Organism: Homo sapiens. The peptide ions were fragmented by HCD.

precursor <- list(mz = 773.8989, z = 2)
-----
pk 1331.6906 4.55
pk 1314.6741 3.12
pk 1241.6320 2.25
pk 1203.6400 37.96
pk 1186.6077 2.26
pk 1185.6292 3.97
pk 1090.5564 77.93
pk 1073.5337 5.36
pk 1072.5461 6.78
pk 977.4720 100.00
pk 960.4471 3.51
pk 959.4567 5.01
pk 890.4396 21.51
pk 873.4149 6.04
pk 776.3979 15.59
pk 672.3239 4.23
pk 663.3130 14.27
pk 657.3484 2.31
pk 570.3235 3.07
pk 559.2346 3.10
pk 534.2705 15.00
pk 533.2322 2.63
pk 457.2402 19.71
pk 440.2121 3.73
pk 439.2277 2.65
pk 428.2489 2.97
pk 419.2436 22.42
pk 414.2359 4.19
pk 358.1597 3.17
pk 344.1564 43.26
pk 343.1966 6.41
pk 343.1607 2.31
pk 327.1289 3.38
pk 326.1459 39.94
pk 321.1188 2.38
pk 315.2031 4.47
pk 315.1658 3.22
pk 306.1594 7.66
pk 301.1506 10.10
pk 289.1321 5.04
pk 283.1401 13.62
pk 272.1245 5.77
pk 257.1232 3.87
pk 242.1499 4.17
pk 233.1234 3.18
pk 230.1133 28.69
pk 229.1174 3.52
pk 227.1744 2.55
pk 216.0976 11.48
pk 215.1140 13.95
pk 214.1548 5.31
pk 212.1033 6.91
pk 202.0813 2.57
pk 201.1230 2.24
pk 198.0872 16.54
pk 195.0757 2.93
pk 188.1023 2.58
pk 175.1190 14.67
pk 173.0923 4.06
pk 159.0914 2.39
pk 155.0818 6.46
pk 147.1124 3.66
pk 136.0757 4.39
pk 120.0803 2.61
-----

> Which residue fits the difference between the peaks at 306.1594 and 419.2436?
For a gap of 113.0842, the match is leucine or isoleucine (L/I), with residue mass 113.0841.

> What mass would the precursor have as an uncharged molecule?
Multiplying (m/z − 1.00728) by 2 gives a neutral mass of 1545.783 Da.

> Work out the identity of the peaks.
y1 at 175.1190; y2 at 306.1594; y3 at 419.2436; y4 at 534.2705; y5 at 663.3130; y6 at 776.3979; y7 at 890.4396; y8 at 977.4720; y9 at 1090.5564; y10 at 1203.6400; y11 at 1331.6906; b2 at 216.0976; b3 at 344.1564; b4 at 457.2402; b5 at 570.3235; b11 at 1241.6320; y2-NH3 at 289.1321; y7-NH3 at 873.4149; y8-H2O at 959.4567; y8-NH3 at 960.4471; y9-H2O at 1072.5461; y9-NH3 at 1073.5337; y10-H2O at 1185.6292; y10-NH3 at 1186.6077; y11-NH3 at 1314.6741; b2-H2O at 198.0872; b3-H2O at 326.1459; b3-NH3 at 327.1289; b4-H2O at 439.2277; b4-NH3 at 440.2121; a2 at 188.1023; int LS at 201.1230; int SN at 202.0813; int TQ-H2O at 212.1033; int QL-CO at 214.1548; int LL at 227.1744; int DI at 229.1174; int TQ at 230.1133; int QL at 242.1499; int LSN at 315.1658; int TQL at 343.1966; int LED at 358.1597; int LLSN at 428.2489

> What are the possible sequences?
[+43.0058]-ATQLLSNLEDIMR
Estimated probability: 99%